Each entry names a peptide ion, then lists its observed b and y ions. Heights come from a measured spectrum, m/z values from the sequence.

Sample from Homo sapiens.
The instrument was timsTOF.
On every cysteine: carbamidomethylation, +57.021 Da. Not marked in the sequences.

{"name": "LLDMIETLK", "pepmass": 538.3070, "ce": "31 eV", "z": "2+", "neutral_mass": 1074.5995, "mz": [227.175, 361.245, 603.371, 734.412, 816.417, 849.439, 962.523], "rel_int": [61, 64, 38, 22, 65, 100, 63], "ion": ["b2", "y3", "y5", "y6", "b7", "y7", "y8"]}

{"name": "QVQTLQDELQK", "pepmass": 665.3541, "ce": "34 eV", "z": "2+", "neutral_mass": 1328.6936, "mz": [388.255, 457.241, 517.298, 570.325, 632.325, 760.384, 873.468, 974.515, 1055.537, 1102.574], "rel_int": [56, 100, 53, 43, 71, 80, 59, 65, 66, 57], "ion": ["y3", "b4", "y4", "b5", "y5", "y6", "y7", "y8", "b9", "y9"]}

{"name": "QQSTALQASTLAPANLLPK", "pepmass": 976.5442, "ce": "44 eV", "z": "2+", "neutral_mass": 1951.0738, "mz": [357.250, 445.204, 516.241, 629.325, 752.466, 757.384, 823.504, 915.453, 1016.501, 1037.635, 1124.667, 1195.704, 1200.622, 1507.884], "rel_int": [43, 71, 36, 54, 98, 67, 32, 21, 51, 84, 100, 70, 41, 80], "ion": ["y3", "b4", "b5", "b6", "y7", "b7", "y8", "b9", "b10", "y10", "y11", "y12", "b12", "y15"]}

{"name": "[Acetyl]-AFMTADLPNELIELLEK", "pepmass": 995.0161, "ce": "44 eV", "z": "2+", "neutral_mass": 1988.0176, "mz": [261.123, 389.239, 392.164, 493.212, 502.324, 631.366, 679.276, 744.450, 792.360, 889.412, 1197.672, 1310.757, 1358.666, 1425.784, 1496.821], "rel_int": [96, 89, 99, 100, 63, 82, 39, 48, 66, 50, 39, 50, 44, 69, 83], "ion": ["b2", "y3", "b3", "b4", "y4", "y5", "b6", "y6", "b7", "b8", "y10", "y11", "b12", "y12", "y13"]}

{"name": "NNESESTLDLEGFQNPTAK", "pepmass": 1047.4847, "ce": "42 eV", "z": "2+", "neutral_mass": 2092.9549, "mz": [319.198, 358.136, 416.250, 445.168, 530.293, 658.352, 661.242, 762.290, 805.420, 862.442, 875.374, 990.401, 991.484, 1103.485, 1219.595, 1232.528, 1520.759], "rel_int": [36, 27, 35, 44, 38, 36, 100, 36, 45, 42, 62, 65, 16, 25, 32, 28, 26], "ion": ["y3", "b3", "y4", "b4", "y5", "y6", "b6", "b7", "y7", "y8", "b8", "b9", "y9", "b10", "y11", "b11", "y14"]}

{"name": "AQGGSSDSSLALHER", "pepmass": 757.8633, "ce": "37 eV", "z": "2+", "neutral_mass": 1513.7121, "mz": [441.220, 554.305, 603.237, 625.342, 690.269, 738.426, 825.458, 890.385, 912.490, 961.422, 1027.517, 1074.506, 1114.549, 1201.581, 1258.602, 1315.624], "rel_int": [58, 100, 31, 52, 64, 42, 17, 71, 51, 65, 36, 40, 44, 59, 52, 25], "ion": ["y3", "y4", "b7", "y5", "b8", "y6", "y7", "b10", "y8", "b11", "y9", "b12", "y10", "y11", "y12", "y13"]}

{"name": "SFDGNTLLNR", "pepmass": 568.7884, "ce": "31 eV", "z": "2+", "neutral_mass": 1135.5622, "mz": [235.108, 289.162, 350.135, 402.246, 407.156, 515.330, 521.199, 616.378, 622.247, 730.421, 735.331, 787.442, 848.415, 902.469, 1049.537], "rel_int": [30, 17, 24, 19, 11, 36, 17, 10, 17, 32, 17, 20, 15, 100, 22], "ion": ["b2", "y2", "b3", "y3", "b4", "y4", "b5", "y5", "b6", "y6", "b7", "y7", "b8", "y8", "y9"]}

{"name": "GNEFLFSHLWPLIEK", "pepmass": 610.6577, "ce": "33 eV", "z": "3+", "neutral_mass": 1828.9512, "mz": [276.155, 300.192, 301.114, 389.239, 448.183, 502.324, 518.303, 561.819, 599.376, 635.353, 691.895, 765.429, 785.456, 829.951, 898.540, 1035.599, 1045.510, 1122.631, 1231.589, 1269.699], "rel_int": [83, 72, 100, 54, 95, 44, 71, 84, 70, 61, 48, 44, 80, 84, 61, 78, 38, 48, 39, 32], "ion": ["y2", "y5++", "b3", "y3", "b4", "y4", "y8++", "y9++", "y5", "y10++", "y11++", "y12++", "y6", "y13++", "y7", "y8", "b9", "y9", "b10", "y10"]}

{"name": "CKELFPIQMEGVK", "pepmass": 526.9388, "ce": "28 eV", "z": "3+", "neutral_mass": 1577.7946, "mz": [289.133, 339.668, 388.194, 418.175, 451.244, 508.765, 531.260, 563.286, 678.328, 691.344, 775.381, 804.428, 901.481], "rel_int": [74, 99, 69, 33, 74, 53, 50, 100, 70, 48, 37, 38, 24], "ion": ["b2", "b5++", "b6++", "b3", "y8++", "b8++", "b4", "y5", "b5", "y6", "b6", "y7", "y8"]}

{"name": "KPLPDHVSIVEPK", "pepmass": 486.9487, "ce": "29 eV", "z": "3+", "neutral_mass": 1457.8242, "mz": [226.155, 244.166, 336.700, 339.239, 344.692, 373.208, 394.227, 436.292, 437.743, 454.764, 472.277, 494.285, 512.277, 543.819, 551.319, 560.803, 585.361, 608.340, 617.346, 656.867, 665.872, 672.393, 688.378, 771.461, 787.446, 874.478, 908.520, 987.562, 1023.547, 1086.631, 1120.600, 1215.673, 1233.684], "rel_int": [12, 57, 11, 11, 30, 7, 15, 5, 15, 31, 12, 25, 11, 6, 39, 47, 28, 17, 15, 9, 23, 100, 68, 36, 7, 8, 14, 9, 8, 5, 23, 9, 5], "ion": ["b2", "y2", "y6++", "b3", "b6++", "y3", "b7++", "b4", "b8++", "y8++", "y4", "b9++", "y9++", "b10++", "b5", "y10++", "y5", "b11++", "y11++", "b12++", "y12++", "y6", "b6", "y7", "b7", "b8", "y8", "b9", "y9", "b10", "y10", "b11", "y11"]}

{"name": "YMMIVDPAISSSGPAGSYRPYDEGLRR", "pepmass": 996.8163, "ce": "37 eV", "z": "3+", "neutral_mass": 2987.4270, "mz": [426.152, 503.259, 539.236, 630.368, 638.304, 753.331, 1118.559, 1176.072, 1225.607, 1347.669], "rel_int": [49, 100, 67, 21, 38, 47, 40, 57, 16, 26], "ion": ["b3", "y8++", "b4", "y5", "b5", "b6", "y21++", "y22++", "y23++", "y25++"]}

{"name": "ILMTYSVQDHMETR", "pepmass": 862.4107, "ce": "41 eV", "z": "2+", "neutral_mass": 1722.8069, "mz": [358.216, 405.209, 459.264, 536.250, 622.327, 673.309, 788.336, 916.394, 1015.463, 1102.495, 1188.572, 1265.558, 1366.606, 1497.646, 1610.730], "rel_int": [76, 41, 73, 75, 51, 42, 100, 65, 44, 38, 49, 54, 39, 46, 46], "ion": ["b3", "y3", "b4", "y4", "b5", "y5", "y6", "y7", "y8", "y9", "b10", "y10", "y11", "y12", "y13"]}

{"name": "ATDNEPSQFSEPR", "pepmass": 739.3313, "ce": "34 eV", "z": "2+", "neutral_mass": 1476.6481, "mz": [272.172, 401.214, 402.162, 488.246, 531.205, 628.257, 635.315, 715.289, 763.373, 843.348, 850.405, 947.458, 990.416, 1076.501, 1190.544, 1206.491, 1305.571], "rel_int": [48, 23, 49, 23, 100, 11, 11, 28, 23, 16, 22, 90, 24, 12, 10, 12, 25], "ion": ["y2", "y3", "b4", "y4", "b5", "b6", "y5", "b7", "y6", "b8", "y7", "y8", "b9", "y9", "y10", "b11", "y11"]}

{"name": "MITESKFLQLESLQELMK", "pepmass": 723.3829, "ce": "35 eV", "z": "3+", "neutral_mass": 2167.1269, "mz": [346.180, 475.222, 475.754, 690.349, 704.363, 837.417, 847.463, 848.455, 911.985, 945.998, 950.502, 962.508, 1019.050, 1090.581, 1478.792], "rel_int": [21, 17, 22, 12, 15, 20, 45, 41, 84, 23, 13, 100, 32, 19, 21], "ion": ["b3", "b4", "b8++", "b6", "b12++", "b7", "y14++", "y7", "y15++", "b16++", "b8", "y16++", "y17++", "y9", "y12"]}